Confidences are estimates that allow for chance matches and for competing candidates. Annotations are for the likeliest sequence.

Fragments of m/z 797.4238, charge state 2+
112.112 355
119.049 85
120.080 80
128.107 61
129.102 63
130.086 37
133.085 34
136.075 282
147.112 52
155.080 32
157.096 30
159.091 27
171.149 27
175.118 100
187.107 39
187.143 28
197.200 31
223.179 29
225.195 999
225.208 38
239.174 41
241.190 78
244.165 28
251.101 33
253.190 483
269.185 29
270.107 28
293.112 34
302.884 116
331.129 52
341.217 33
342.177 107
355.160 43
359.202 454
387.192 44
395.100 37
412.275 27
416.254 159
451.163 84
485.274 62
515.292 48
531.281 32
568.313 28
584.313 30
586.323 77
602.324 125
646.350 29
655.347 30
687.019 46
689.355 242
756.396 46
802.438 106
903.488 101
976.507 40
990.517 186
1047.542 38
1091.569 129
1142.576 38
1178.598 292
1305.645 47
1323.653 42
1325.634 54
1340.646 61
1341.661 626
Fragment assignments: [(175.118, "y1 +R"), (416.254, "y3 +IQ"), (531.281, "y4 +D"), (689.355, "y6 +AS"), (802.438, "y7 +L"), (1341.661, "y11"), (253.190, "b2 +(+26.02)-IL"), (1178.598, "b10"), (646.350, "b11^2 +I"), (1323.653, "y11-H2O"), (112.112, "a1"), (225.195, "a2")]
Proposed sequence: (+26.02)-ILHC(+57.02)LELASDIQR
Est. probability: 0.80
Measured neutral mass: 1592.833 Da

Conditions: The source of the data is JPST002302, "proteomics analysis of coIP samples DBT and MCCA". Organism: Mus musculus. Experimental condition: treatment: anti-DBT antibody pull-down. The proteins were cleaved with trypsin. The peptide ions were fragmented by HCD; the mass spectrometer was Q Exactive.